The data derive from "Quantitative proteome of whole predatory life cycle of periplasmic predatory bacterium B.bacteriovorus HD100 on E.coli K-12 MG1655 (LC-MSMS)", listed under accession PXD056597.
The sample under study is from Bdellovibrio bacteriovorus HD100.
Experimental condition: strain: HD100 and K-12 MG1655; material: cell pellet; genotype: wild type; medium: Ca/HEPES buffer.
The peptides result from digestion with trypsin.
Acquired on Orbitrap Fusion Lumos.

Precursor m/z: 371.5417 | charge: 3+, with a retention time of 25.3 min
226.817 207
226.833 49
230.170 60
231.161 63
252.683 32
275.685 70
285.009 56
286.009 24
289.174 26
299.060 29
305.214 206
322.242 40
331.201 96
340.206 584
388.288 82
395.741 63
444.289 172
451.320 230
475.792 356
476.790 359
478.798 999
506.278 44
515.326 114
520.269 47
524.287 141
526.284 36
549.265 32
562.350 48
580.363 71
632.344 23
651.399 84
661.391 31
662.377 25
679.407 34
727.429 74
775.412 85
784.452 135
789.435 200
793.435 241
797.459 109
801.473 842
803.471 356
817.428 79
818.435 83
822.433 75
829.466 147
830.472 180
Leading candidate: no reliable match